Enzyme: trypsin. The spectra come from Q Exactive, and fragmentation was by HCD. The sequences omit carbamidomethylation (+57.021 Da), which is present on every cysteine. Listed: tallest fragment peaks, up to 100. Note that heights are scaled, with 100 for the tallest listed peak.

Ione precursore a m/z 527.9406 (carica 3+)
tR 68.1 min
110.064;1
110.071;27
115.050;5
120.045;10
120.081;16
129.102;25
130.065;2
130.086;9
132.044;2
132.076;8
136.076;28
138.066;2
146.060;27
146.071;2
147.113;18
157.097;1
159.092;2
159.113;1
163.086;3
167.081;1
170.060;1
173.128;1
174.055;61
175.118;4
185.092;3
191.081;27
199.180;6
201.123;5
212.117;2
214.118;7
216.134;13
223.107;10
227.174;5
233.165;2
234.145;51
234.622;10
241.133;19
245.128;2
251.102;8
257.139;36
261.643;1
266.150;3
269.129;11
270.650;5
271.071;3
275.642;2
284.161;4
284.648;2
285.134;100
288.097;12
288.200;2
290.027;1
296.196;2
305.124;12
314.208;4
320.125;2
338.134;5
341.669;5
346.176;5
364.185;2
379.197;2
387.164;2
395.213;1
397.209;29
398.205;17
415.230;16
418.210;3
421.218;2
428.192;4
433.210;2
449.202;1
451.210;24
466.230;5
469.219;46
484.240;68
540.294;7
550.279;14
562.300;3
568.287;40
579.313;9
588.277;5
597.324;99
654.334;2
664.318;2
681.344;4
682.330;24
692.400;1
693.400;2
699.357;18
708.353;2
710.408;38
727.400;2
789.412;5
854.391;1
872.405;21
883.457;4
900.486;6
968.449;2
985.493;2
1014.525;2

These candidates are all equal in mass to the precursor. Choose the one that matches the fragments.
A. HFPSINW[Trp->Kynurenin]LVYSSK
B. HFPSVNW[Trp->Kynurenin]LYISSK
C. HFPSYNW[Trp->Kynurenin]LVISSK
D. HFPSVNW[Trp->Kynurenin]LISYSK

D
Number of matched b and y ions: 5 for A, 14 for B, 4 for C and 16 for D.

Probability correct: 90%
Peak labels: b2 (285.13); y5 (597.32); y4 (484.24); y2 (234.15); b4 (469.22); b5 (568.29); y6 (710.41); a2 (257.14); y3 (397.21); immonium Y (136.08); immonium H (110.07); y1-H2O (129.10); b6 (682.33); b4-H2O (451.21); b7 (872.41); y1 (147.11); int PSVN (398.21); immonium F (120.08); b5-H2O (550.28); y2-H2O (216.13); int NW[Trp->Kynurenin] (305.12); int SY-CO (223.11); y5-H2O (579.31); y1-NH3 (130.09); int SY (251.10); a5 (540.29); int VN (214.12); y7 (900.49); int LI-CO (199.18); int ISY-H2O (346.18); int IS (201.12); y4-H2O (466.23); int SYS (338.13); b6²⁺ (341.67); int PSVNW[Trp->Kynurenin] (588.28); int LI (227.17); b7-NH3²⁺ (428.19); int PSV (284.16); y7-NH3 (883.46); int LIS (314.21); int PSV-H2O (266.15); int PS (185.09); int NW[Trp->Kynurenin]L (418.21); immonium W (159.09); int ISY (364.19); y3-H2O (379.20); int LIS-H2O (296.20); a6 (654.33); b8 (985.49); b6-H2O (664.32); b5²⁺ (284.65); int FP (245.13); b5-H2O²⁺ (275.64); int SYS-H2O (320.13); y8 (1014.53); b7-H2O (854.39); int PS-CO (157.10); y6-H2O (692.40); int IS-CO (173.13); int PS-H2O (167.08)